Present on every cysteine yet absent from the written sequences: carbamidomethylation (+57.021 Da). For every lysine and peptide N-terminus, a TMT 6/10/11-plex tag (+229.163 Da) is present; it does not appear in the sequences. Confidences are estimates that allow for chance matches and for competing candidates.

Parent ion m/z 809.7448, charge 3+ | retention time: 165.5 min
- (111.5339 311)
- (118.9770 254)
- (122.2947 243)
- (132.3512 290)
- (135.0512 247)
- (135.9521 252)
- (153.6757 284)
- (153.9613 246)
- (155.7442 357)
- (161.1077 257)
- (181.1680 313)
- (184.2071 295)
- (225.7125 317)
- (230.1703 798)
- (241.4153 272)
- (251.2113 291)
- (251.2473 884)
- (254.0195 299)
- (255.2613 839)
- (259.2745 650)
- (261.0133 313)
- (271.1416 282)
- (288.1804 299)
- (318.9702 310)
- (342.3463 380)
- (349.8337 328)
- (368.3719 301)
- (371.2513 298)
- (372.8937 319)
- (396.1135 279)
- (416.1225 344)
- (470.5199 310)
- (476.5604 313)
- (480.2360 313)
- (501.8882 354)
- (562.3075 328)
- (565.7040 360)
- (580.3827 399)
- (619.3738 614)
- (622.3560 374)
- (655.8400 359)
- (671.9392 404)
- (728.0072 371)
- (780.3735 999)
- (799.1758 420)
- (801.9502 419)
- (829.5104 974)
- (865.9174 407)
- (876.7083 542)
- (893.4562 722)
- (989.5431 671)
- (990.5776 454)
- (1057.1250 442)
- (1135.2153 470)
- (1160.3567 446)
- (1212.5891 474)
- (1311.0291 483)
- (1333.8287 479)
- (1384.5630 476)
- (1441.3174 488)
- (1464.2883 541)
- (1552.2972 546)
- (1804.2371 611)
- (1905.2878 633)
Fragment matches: 619.37 is y3+ +GWK, 829.51 is y5+ +PL, 989.54 is y6+ +C, 780.37 is b6+, 893.46 is b7+ +I, 230.17 is tag ion
Top hit: GYTGDGINACSICPLGWK (highly likely)
PTMs: only the fixed ones
Chemical formula: C101[13C]8H169N25[15N]2O31S2
Calculated monoisotopic mass: 2426.2128 Da
Intensity explained: 17%
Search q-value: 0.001
Precursor neutral mass: 2426.213 Da
Order taken from the database: G1-G6, N8-I12, P14-L15, G16-K18

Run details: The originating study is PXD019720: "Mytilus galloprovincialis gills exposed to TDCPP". Sample origin: Mytilus galloprovincialis. The sample: run type: fraction series; material: gills; mixed conditions: control, solvent control (acetone) and TDCPP 10 µg/L at 7 and 28 days; extract: high pH reversed-phase peptide fraction; fraction: fraction 7. The protease used was trypsin. MS/MS acquired on LTQ Orbitrap Elite.